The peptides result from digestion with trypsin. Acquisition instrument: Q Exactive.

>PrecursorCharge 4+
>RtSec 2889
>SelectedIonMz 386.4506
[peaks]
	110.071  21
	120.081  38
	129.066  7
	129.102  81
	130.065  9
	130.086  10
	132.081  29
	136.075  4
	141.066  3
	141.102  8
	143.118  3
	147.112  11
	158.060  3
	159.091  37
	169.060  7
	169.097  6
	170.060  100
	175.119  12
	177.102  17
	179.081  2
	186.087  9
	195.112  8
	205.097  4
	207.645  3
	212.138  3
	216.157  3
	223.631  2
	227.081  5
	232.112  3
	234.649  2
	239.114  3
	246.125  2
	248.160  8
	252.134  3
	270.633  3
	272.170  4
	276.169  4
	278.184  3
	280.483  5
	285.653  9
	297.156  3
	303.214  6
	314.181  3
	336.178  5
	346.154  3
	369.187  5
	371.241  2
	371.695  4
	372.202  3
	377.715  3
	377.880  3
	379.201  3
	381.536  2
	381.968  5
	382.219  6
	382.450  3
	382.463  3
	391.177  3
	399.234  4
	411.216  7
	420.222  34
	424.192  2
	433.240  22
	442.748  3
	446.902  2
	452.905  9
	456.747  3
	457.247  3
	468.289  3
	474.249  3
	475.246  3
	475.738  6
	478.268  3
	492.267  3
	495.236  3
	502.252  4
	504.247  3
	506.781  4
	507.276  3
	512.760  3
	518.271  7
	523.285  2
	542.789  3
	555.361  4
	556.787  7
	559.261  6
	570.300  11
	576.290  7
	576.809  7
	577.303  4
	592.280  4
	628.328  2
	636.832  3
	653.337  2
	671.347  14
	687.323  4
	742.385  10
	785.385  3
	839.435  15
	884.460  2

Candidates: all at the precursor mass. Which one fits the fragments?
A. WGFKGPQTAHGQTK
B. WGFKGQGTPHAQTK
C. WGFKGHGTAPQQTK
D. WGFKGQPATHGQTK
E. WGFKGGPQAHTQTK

D = WGFKGQPATHGQTK.

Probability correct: 0.99
Assigned peaks: imm H (110.071), imm F (120.081), y1-H2O (129.102), y1-NH3 (130.086), y1 (147.112), imm W (159.091), y2 (248.160), y8^3 (280.483), y5^2 (285.653), int(QPA) (297.156), int(KGQ) (314.181), y6^2 (336.178), y7^2 (371.695), b3 (391.177), y8-H2O^2 (411.216), y8^2 (420.222), int(THGQ) (424.192), y4 (433.240), y13^3 (452.905), y9-H2O^2 (475.246), y9-NH3^2 (475.738), y10-NH3^2 (504.247), y10^2 (512.760), b5-NH3 (559.261), y5 (570.300), b5 (576.290), y11^2 (576.809), int(PATHGQ) (592.280), y6-H2O (653.337), y6 (671.347), b6-NH3 (687.323), y7 (742.385), y8 (839.435)